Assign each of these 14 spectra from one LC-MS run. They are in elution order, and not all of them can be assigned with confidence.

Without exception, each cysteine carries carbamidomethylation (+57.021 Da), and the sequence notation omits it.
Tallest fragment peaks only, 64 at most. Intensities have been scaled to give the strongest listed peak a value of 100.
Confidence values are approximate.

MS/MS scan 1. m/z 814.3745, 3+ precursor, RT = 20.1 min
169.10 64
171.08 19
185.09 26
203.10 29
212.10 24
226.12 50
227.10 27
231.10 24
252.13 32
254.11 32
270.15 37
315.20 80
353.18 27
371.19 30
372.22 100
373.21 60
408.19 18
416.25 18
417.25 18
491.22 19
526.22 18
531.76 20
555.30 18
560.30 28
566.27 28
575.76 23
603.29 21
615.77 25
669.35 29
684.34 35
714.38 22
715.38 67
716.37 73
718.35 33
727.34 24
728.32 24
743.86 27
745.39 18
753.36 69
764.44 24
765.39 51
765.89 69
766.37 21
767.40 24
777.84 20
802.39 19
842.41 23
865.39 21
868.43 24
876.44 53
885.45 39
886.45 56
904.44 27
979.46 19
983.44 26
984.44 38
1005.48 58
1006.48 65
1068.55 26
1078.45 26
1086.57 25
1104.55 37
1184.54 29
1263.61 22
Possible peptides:
1. AQQRAES(+79.97)PETSAVESTQSTPQK isolated at M+1, 0.85
Calculated monoisotopic mass: 2439.0915 Da
Annotated peaks: 372.22 is y3; 555.30 is b5; 560.30 is y5; 684.34 is b6; 753.36 is b7-98; 876.44 is y8; 979.46 is b9-98; 1005.48 is y9; 1006.48 is y9 M+1; 1104.55 is y10

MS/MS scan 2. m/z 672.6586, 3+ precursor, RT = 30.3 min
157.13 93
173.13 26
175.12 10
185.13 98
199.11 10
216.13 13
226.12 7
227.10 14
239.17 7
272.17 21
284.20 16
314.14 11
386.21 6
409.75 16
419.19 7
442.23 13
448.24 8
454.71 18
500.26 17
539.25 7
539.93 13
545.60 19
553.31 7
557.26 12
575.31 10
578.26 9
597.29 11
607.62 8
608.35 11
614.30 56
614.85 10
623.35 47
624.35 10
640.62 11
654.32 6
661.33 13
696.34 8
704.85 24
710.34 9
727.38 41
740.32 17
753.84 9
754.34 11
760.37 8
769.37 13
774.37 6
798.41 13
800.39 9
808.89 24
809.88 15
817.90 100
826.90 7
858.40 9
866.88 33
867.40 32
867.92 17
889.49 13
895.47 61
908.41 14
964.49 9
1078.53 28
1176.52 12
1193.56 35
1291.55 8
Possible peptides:
1. AIVPESKN(+0.98)GGS(+79.97)PALNNNPR, 0.90
Calculated monoisotopic mass: 2014.9473 Da
Mass error: +3.3 ppm
Annotated peaks: 157.13 is a2; 175.12 is y1; 185.13 is b2; 199.11 is internal PE-28; 216.13 is internal SK; 227.10 is internal PE; 272.17 is y2; 284.20 is b3; 314.14 is internal PES; 386.21 is y3; 442.23 is internal PESK; 448.24 is y8^2; 500.26 is y4; 557.26 is internal PESKN(+0.98); 578.26 is y16^3; 597.29 is y5-17; 614.30 is y5; 661.33 is y13-98^2; 704.85 is y14-98^2; 727.38 is y6; 753.84 is y14^2; 769.37 is y15-98^2; 798.41 is y7; 817.90 is y16-98^2; 866.88 is y16^2; 895.47 is y8; 964.49 is y9-98; 1078.53 is y11-98; 1176.52 is y11; 1193.56 is y12-98; 1291.55 is y12

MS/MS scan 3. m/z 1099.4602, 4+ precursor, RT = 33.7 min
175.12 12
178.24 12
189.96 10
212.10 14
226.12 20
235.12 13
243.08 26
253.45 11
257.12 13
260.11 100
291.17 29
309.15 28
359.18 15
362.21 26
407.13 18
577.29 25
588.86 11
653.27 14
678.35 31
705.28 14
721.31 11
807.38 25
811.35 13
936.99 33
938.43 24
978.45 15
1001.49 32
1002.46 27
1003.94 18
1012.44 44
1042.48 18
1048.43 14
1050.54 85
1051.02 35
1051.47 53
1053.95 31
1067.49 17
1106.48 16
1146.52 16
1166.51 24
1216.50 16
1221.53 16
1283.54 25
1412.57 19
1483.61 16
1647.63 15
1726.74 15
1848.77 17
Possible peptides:
1. MQVDQEEPHT(+79.97)EEQQQQPQTPAEN(+0.98)KAESEEMETSQAGSK, 0.85
Calculated monoisotopic mass: 4393.8112 Da
Mass error: +0.1 ppm
Annotated peaks: 226.12 is internal QP; 235.12 is internal PH; 243.08 is b2-17; 257.12 is internal QQ; 260.11 is b2; 291.17 is y3; 359.18 is b3; 362.21 is y4; 577.29 is y6; 678.35 is y7; 807.38 is y8; 938.43 is y9; 1003.94 is y19-17^2; 1012.44 is y19^2; 1053.95 is y20-18^2; 1166.51 is y22-18^2; 1221.53 is b21-98^2; 1283.54 is y12; 1412.57 is y13; 1483.61 is y14; 1726.74 is y16

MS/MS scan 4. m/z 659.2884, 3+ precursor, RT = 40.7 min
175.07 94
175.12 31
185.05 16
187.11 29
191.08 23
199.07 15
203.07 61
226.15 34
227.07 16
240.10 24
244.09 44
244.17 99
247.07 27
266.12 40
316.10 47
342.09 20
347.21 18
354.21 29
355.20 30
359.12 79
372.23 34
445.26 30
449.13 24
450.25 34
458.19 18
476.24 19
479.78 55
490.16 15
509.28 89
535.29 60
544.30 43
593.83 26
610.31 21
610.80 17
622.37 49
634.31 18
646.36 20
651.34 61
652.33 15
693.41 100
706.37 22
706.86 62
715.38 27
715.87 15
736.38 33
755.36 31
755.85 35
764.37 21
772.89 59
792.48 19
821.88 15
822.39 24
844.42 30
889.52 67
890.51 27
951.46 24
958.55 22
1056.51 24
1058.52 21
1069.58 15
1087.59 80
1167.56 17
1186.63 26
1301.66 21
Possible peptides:
1. DSMDQDVES(+79.97)PVAIHQPK, 0.99
Calculated monoisotopic mass: 1974.8394 Da
Mass error: +2.0 ppm
Termini: one end was not made by the enzyme
Annotated peaks: 175.07 is a2; 185.05 is b2-18; 203.07 is b2; 226.15 is y2-18; 244.09 is internal DQ; 244.17 is y2; 247.07 is internal MD; 266.12 is internal HQ; 316.10 is b3-18; 347.21 is y6^2; 354.21 is y3-18; 355.20 is y3-17; 359.12 is internal DQD; 372.23 is y3; 445.26 is y8^2; 449.13 is b4; 450.25 is internal AIHQ; 458.19 is internal DQDV; 479.78 is y9-98^2; 490.16 is internal MDQD; 509.28 is y4; 544.30 is y10-98^2; 593.83 is y11-98^2; 622.37 is y5; 634.31 is y11-17^2; 646.36 is internal PVAIHQ; 651.34 is y12-98^2; 693.41 is y6; 715.38 is y13-98^2; 755.36 is y13-18^2; 755.85 is y13-17^2; 764.37 is y13^2; 772.89 is y14-98^2; 792.48 is y7; 821.88 is y14^2; 822.39 is y14^2 M+1; 889.52 is y8; 958.55 is y9-98; 1087.59 is y10-98; 1167.56 is y10-18

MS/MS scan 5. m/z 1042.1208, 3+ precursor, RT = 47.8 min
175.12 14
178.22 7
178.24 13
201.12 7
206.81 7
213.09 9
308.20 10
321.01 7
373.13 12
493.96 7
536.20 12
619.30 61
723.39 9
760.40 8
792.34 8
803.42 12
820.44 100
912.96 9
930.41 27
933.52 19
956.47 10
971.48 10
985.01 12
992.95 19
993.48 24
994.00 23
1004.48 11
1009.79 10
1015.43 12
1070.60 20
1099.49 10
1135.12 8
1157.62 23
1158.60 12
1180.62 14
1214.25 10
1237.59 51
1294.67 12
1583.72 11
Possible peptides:
1. KDES(+79.97)EEDEEEPDFAVHSHLPPLHSNR isolated at M+1, 0.90
Calculated monoisotopic mass: 3122.3255 Da
Annotated peaks: 175.12 is y1; 308.20 is internal LPP; 723.39 is y6; 803.42 is y7-17; 820.44 is y7; 933.52 is y8; 1070.60 is y9; 1157.62 is y10; 1294.67 is y11

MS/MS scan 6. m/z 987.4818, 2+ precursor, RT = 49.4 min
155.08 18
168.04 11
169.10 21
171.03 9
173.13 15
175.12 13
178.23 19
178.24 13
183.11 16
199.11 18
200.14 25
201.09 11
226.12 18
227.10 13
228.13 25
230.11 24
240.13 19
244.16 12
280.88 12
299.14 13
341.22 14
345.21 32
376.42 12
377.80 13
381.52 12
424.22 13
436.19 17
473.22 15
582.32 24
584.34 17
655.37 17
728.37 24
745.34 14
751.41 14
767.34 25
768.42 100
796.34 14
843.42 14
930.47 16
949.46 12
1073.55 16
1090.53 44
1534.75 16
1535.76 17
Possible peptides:
1. QVLPSGASHFT(+79.97)PPQTPTK isolated at M+1, 0.40
2. QVLPSGAS(+79.97)HFTPPQTPTK isolated at M+1, 0.15
Localization is not certain.
Annotated peaks (top candidate): 200.14 is a2; 228.13 is b2; 341.22 is b3; 345.21 is y3; 424.22 is internal PPQT; 582.32 is b6; 768.42 is y7; 1534.75 is y15-98

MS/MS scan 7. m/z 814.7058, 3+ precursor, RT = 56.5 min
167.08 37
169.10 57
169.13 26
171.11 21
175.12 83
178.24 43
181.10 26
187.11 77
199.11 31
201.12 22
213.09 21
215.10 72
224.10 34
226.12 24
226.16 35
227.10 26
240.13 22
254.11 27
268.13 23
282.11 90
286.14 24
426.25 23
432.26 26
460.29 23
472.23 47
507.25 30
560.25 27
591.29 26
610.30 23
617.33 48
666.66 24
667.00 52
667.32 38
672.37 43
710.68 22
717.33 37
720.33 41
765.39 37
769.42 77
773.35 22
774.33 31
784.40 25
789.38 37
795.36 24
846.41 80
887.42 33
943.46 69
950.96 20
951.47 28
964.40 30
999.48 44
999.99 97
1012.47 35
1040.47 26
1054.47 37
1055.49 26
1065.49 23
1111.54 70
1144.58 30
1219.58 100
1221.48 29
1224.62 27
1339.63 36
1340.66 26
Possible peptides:
1. VDMPCSSKVDIVS(+79.97)PGGDNAGSLR isolated at M+1, 0.99
Calculated monoisotopic mass: 2440.0764 Da
Annotated peaks: 175.12 is y1; 187.11 is a2; 215.10 is b2; 432.26 is y4; 472.23 is y10^2; 560.25 is b10^2; 617.33 is y6; 789.38 is y8; 846.41 is y9; 943.46 is y10; 950.96 is y19-98^2; 951.47 is y19-98^2 M+1; 999.48 is y20-98^2; 1012.47 is y11-98; 1111.54 is y12-98; 1224.62 is y13-98; 1339.63 is y14-98

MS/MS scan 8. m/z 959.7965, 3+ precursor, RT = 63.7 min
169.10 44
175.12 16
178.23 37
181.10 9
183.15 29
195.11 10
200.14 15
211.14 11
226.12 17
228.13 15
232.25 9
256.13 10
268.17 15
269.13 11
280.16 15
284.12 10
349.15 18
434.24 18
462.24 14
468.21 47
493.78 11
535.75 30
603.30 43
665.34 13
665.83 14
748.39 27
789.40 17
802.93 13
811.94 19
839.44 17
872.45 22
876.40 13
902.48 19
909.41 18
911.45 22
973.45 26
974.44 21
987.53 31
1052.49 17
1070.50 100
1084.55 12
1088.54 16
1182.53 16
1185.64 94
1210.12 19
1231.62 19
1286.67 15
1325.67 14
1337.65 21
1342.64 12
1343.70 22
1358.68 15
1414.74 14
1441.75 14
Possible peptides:
1. NKLT(+79.97)RESGTDFPIPAVPPGTDPETEK isolated at M+1, 0.40
2. NKLTRES(+79.97)GTDFPIPAVPPGTDPETEK isolated at M+1, 0.35
3. NKLTRESGT(+79.97)DFPIPAVPPGTDPETEK isolated at M+1, 0.10
Localization is not certain.
Annotated peaks (top candidate): 226.12 is b2-17; 268.17 is internal PAV; 269.13 is b4^2; 468.21 is internal PPGTD; 535.75 is y10^2; 603.30 is y5; 876.40 is y8; 909.41 is b7; 973.45 is y9; 1052.49 is y10-18; 1070.50 is y10; 1084.55 is b10-98; 1088.54 is b21-98^2; 1337.65 is y13; 1441.75 is b13-98

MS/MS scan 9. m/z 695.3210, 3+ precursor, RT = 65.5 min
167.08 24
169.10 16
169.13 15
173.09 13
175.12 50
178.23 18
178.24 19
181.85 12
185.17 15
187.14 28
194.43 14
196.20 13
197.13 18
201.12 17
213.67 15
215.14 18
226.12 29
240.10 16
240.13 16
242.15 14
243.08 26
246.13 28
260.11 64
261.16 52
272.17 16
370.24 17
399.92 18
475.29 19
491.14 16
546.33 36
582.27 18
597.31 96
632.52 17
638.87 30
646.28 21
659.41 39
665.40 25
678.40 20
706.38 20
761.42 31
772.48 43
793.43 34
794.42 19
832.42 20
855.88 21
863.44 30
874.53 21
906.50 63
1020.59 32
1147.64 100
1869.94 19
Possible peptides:
1. VCIDSEHSS(+79.97)DTLLATLNK isolated at M+1, 0.35
2. VCIDSEHS(+79.97)SDTLLATLNK isolated at M+1, 0.35
3. VCIDS(+79.97)EHSSDTLLATLNK isolated at M+1, 0.15
Localization is not certain.
Annotated peaks (top candidate): 260.11 is b2; 261.16 is y2; 475.29 is y4; 546.33 is y5; 659.41 is y6; 772.48 is y7; 855.88 is y15^2; 863.44 is y16-98^2

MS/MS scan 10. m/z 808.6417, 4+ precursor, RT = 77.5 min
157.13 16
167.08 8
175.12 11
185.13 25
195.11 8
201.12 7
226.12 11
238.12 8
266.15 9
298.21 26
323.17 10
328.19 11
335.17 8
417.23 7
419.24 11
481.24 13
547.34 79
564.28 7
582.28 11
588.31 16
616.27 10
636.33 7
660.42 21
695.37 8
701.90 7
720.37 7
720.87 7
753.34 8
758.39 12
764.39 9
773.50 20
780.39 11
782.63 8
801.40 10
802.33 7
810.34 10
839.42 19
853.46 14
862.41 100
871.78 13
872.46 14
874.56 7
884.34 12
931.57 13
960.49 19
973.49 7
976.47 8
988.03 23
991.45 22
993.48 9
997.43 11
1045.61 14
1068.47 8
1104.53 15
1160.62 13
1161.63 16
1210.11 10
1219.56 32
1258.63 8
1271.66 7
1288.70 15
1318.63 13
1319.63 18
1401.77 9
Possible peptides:
1. PGPTQTLS(+79.97)PN(+0.98)GENNNDIIQDNGTIIPFRK, 0.80
Annotated peaks: 335.17 is b4-18; 481.24 is b5; 547.34 is y4; 564.28 is b6-18; 582.28 is b6; 636.33 is y11-17^2; 660.42 is y5; 695.37 is b7; 764.39 is b8-98; 773.50 is y6; 874.56 is y7; 931.57 is y8; 976.47 is b10-98; 1045.61 is y9; 1160.62 is y10; 1161.63 is y10 M+1; 1271.66 is y11-17; 1288.70 is y11; 1401.77 is y12

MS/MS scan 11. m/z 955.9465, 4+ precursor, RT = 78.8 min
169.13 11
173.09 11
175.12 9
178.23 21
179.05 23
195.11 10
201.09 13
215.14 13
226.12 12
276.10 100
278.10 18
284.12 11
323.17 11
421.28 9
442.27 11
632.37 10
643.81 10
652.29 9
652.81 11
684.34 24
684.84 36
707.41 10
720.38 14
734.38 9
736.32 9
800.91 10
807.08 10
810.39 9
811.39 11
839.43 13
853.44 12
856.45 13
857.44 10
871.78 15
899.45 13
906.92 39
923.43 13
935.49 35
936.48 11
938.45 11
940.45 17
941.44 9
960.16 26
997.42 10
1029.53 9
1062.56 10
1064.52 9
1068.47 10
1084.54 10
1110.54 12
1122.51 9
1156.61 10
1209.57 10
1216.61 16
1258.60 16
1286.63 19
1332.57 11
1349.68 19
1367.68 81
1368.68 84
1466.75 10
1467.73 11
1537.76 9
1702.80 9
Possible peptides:
1. ELCSGPARS(+79.97)PPVAMETASTGMAAVPDALDHSPSSTLK isolated at M+2, 0.30
2. ELCS(+79.97)GPARSPPVAMETASTGMAAVPDALDHSPSSTLK isolated at M+2, 0.10
3. ELCSGPARSPPVAMETAST(+79.97)GMAAVPDALDHSPSSTLK isolated at M+2, 0.05
4. ELCSGPARSPPVAMETAS(+79.97)TGMAAVPDALDHSPSSTLK isolated at M+2, 0.05
Localization is not certain.
Annotated peaks (top candidate): 215.14 is a2; 226.12 is internal GPA; 284.12 is internal PDA; 632.37 is y6; 684.34 is y13^2; 684.84 is y13^2 M+1; 839.43 is y8-17; 856.45 is y8; 940.45 is b9-98; 1110.54 is y33^3; 1332.57 is b26^2; 1349.68 is y13-18; 1367.68 is y13; 1368.68 is y13 M+1; 1466.75 is y14; 1537.76 is y15

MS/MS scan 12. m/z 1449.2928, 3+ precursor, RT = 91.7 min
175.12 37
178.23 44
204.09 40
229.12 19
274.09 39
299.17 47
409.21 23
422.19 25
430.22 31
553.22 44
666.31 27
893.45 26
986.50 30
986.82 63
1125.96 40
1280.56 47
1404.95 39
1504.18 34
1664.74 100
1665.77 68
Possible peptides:
1. LNAMLHIDS(+79.97)DEEDHEFQQDLGYPSSLEEEGGLIMCSR isolated at M+1, 0.40
2. LNAMLHIDSDEEDHEFQQDLGY(+79.97)PSSLEEEGGLIMCSR isolated at M+1, 0.10
Localization is not certain.
Annotated peaks (top candidate): 175.12 is y1; 229.12 is internal ID; 299.17 is b3; 430.22 is b4; 553.22 is y4; 666.31 is y5; 893.45 is y8; 1280.56 is y11; 1664.74 is y15

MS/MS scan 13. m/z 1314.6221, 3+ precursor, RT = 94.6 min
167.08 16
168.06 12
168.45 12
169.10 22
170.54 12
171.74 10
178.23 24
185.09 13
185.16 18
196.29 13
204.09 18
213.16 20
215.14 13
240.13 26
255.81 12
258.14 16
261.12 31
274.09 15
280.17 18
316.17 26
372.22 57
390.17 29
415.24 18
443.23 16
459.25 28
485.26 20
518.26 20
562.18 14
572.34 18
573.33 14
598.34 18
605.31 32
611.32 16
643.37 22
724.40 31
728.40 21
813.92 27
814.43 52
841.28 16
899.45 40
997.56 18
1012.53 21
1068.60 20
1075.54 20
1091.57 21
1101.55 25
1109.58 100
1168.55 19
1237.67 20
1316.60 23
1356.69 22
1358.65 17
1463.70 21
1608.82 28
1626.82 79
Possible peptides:
1. VLYS(+79.97)PIS(+79.97)PLS(+79.97)PGHALEPAFVPYEKPLPDDISPQK, 0.70
2. VLY(+79.97)SPIS(+79.97)PLS(+79.97)PGHALEPAFVPYEKPLPDDISPQK, 0.05
Localization is not certain.
Annotated peaks (top candidate): 185.16 is a2; 213.16 is b2; 258.14 is y2-17; 316.17 is internal PAF; 372.22 is y3; 390.17 is internal PYE; 459.25 is y4; 518.26 is internal PYEK; 572.34 is y5; 728.40 is internal PYEKPL; 813.92 is y14^2; 814.43 is y14^2 M+1; 899.45 is y8; 1012.53 is y9; 1091.57 is y10-18; 1109.58 is y10; 1237.67 is y11; 1608.82 is y14-18; 1626.82 is y14

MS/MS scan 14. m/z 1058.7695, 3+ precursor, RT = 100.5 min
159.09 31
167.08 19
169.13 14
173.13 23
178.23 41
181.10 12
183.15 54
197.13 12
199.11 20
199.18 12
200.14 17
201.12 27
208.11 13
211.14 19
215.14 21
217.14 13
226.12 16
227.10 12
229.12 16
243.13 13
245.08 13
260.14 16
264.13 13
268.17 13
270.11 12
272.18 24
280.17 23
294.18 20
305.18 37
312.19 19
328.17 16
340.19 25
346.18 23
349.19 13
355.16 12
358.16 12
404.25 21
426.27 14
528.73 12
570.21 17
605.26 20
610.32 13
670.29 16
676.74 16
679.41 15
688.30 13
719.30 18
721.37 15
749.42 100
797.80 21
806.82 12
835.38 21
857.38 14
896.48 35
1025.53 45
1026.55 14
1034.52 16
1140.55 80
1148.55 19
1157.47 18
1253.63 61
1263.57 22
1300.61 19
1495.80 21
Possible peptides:
1. MKESET(+79.97)FSDS(+79.97)S(+79.97)PIEIIDEFPTFVSAK, 0.30
2. MKESETFS(+79.97)DS(+79.97)S(+79.97)PIEIIDEFPTFVSAK, 0.25
3. MKESET(+79.97)FS(+79.97)DSS(+79.97)PIEIIDEFPTFVSAK, 0.20
4. MKES(+79.97)ETFSDS(+79.97)S(+79.97)PIEIIDEFPTFVSAK, 0.05
Localization is not certain.
Annotated peaks (top candidate): 201.12 is y2-17; 260.14 is b2; 305.18 is y3; 328.17 is internal FPT-18; 346.18 is internal FPT; 404.25 is y4; 605.26 is b5; 688.30 is b6-98; 749.42 is y7; 835.38 is b7-98; 896.48 is y8; 1025.53 is y9; 1140.55 is y10; 1253.63 is y11

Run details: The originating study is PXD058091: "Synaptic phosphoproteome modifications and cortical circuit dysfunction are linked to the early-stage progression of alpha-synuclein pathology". The sample analysed here came from Mus musculus. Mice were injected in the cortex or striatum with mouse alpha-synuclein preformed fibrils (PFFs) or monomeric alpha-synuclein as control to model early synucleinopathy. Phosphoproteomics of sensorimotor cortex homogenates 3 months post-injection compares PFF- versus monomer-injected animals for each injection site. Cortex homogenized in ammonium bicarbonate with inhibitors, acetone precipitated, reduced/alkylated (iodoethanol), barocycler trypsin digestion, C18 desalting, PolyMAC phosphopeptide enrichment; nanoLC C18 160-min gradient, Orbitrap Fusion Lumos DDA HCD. Sample details: strain: C57; material: sensorimotor cortex homogenate; treatment: alpha-synuclein preformed fibrils; time: 3 months post-injection; extract: phosphopeptide enrichment (PolyMAC). Protease for the digest: trypsin. Acquisition details: instrument Orbitrap Fusion Lumos, fragmentation HCD.